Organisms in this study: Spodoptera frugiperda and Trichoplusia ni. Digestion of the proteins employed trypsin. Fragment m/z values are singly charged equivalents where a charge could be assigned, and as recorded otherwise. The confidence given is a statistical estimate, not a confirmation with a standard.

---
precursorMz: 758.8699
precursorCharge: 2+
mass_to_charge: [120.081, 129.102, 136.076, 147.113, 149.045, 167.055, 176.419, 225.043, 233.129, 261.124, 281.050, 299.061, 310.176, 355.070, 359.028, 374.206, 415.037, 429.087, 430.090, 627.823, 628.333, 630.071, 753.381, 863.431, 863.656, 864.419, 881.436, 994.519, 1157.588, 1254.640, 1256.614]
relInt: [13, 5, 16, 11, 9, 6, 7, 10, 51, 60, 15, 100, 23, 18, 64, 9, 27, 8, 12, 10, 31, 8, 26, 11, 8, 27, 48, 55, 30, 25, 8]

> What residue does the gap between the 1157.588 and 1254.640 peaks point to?
The spacing of 97.052 matches proline (P), whose residue mass is 97.053.

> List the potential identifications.
FDPYIQQDSLYK, probability 0.99

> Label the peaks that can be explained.
147.113 [y1] | 310.176 [y2] | 753.381 [y6] | 881.436 [y7] | 994.519 [y8] | 1157.588 [y9] | 1254.640 [y10] | 627.823 [y10++] | 129.102 [y1-H2O] | 863.431 [y7-H2O] | 864.419 [y7-NH3] | 374.206 [int PYI] | 120.081 [imm(F)] | 136.076 [imm(Y)]

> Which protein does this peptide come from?
Large ribosomal subunit protein bL33m (LOC113503986, A0A7E5WP60, Trichoplusia ni), residues 45 to 56.

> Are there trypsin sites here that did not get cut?
No missed cleavages.